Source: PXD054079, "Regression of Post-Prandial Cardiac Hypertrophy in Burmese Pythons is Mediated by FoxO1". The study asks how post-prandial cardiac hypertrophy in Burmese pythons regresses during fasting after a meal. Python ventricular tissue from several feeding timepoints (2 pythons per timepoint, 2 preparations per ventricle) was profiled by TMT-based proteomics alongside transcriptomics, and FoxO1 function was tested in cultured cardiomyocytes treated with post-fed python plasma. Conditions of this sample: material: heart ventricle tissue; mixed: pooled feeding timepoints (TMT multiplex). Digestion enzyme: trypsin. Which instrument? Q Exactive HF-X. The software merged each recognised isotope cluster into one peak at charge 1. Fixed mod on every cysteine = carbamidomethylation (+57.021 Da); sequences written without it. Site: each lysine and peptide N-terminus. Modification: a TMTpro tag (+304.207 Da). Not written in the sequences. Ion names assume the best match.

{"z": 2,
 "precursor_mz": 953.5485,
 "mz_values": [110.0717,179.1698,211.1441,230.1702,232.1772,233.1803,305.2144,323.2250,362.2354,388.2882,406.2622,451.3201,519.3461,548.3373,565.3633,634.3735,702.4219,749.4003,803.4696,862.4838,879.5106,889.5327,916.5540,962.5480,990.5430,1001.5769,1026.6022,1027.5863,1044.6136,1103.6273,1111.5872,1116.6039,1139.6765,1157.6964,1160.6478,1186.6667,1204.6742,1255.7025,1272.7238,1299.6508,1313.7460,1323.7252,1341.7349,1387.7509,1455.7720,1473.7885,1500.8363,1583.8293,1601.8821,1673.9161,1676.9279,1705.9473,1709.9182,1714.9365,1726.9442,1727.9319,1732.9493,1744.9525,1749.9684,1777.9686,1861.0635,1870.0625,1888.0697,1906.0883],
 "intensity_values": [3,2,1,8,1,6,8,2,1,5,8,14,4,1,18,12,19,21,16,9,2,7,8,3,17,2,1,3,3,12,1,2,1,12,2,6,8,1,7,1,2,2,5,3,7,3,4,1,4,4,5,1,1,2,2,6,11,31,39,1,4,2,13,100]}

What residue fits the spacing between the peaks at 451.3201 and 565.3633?
Gap: 114.0432 | Match: asparagine (N) | Residue mass: 114.0429

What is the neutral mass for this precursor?
Neutral mass: 1905.082 Da; formula: (m/z − 1.00728) × 2.

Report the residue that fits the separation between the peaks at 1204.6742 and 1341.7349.
The gap is 137.0607, which matches histidine (H), residue mass 137.0589.

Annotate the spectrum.
- y1, 451.32
- y2, 565.36
- y3, 702.42
- y4, 803.47
- y5, 916.55
- y6, 1044.61
- y7, 1157.70
- y8, 1272.72
- y9, 1387.75
- y10, 1500.84
- b1, 406.26
- b2, 519.35
- b3, 634.37
- b4, 749.40
- b5, 862.48
- b6, 990.54
- b7, 1103.63
- b8, 1204.67
- b9, 1341.73
- b10, 1455.77
- y2-17, 548.34
- y6-18, 1026.60
- y6-17, 1027.59
- y7-18, 1139.68
- y8-17, 1255.70
- b8-18, 1186.67
- b9-18, 1323.73
- a6, 962.55
- a9, 1313.75
- prec, 1906.09
- immonium H, 110.07
- intact tag, 305.21

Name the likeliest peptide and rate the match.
{"TLDDLQLTHNK": "99%"}

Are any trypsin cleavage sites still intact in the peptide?
None.

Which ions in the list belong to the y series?
y1, y2, y3, y4, y5, y6, y7, y8, y9 and y10.

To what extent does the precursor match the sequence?
Calc. m/z 953.5481, error +0.4 ppm.

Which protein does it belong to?
Lumican (LUM, A0A9F2WFY0), residues 143 to 153.